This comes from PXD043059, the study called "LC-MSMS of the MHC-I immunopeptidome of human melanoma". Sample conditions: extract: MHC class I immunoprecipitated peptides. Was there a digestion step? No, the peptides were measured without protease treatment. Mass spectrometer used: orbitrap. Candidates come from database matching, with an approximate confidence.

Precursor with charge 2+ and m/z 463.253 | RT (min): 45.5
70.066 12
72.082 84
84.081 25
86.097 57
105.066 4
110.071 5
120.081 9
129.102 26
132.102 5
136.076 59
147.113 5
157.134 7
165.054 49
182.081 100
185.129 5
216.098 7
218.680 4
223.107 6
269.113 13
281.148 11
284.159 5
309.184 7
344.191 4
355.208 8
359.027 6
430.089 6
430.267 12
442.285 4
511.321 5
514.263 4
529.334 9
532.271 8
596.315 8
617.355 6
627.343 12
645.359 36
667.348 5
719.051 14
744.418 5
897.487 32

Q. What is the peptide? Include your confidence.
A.
- SQKSTLVY [high, 99%]

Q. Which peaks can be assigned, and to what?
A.
* 72.082 = V immonium
* 84.081 = K-NH3 immonium
* 86.097 = L/I immonium
* 136.076 = Y immonium
* 182.081 = y1
* 216.098 = b2
* 281.148 = y2
* 344.191 = b3
* 430.267 = internal KSTL
* 514.263 = b5-H2O
* 532.271 = b5
* 627.343 = b6-H2O
* 645.359 = b6
* 744.418 = b7

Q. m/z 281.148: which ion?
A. m/z 281.148 is assigned as y2, that is, the last 2 residues (VY), charge 1+.

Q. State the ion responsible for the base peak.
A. Ion y1 is the peak at m/z 182.081: the last residue (Y), charge 1+.